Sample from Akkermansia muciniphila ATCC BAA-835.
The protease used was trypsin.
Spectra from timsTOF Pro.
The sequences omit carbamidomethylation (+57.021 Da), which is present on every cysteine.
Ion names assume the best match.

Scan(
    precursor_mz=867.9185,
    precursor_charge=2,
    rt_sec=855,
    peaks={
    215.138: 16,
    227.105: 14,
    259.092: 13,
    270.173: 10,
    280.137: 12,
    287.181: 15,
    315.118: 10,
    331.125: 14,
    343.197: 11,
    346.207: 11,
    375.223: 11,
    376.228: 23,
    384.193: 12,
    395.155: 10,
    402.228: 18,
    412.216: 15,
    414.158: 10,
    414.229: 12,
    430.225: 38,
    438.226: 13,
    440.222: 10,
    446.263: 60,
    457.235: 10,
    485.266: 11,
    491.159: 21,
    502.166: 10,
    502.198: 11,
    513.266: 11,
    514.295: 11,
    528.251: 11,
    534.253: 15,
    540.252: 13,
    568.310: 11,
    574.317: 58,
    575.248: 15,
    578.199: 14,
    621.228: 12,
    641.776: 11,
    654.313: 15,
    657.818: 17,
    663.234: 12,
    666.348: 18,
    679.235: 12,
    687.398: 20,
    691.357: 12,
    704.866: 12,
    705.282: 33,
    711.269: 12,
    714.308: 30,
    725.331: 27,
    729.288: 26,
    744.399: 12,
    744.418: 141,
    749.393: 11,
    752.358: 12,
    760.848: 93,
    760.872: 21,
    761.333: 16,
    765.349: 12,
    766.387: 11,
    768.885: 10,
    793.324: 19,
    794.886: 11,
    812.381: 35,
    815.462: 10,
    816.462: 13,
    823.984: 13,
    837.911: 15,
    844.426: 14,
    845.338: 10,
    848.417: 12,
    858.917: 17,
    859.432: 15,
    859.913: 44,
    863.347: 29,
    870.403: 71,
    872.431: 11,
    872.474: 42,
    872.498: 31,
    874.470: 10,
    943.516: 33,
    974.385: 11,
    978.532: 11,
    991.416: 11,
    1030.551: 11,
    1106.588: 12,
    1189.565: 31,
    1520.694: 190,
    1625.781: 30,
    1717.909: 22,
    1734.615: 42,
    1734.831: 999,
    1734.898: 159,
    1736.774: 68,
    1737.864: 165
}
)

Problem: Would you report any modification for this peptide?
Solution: No.

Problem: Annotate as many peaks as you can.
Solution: 215.14 -> b2, 331.13 -> int(AGSD), 343.20 -> b4, 375.22 -> y3, 412.22 -> b5-H2O, 430.23 -> b5, 446.26 -> y4, 574.32 -> y5, 687.40 -> y6, 705.28 -> b7, 725.33 -> y15++, 744.42 -> y7, 760.85 -> y16++, 815.46 -> y8, 845.34 -> b9-H2O, 858.92 -> precursor-H2O++, 863.35 -> b9, 872.47 -> y9, 943.52 -> y10, 991.42 -> b11, 1030.55 -> y11, 1520.69 -> y16, 1734.83 -> precursor

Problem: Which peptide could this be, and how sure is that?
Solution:
1. TIAGSDCSAGAGLQADLK | 99%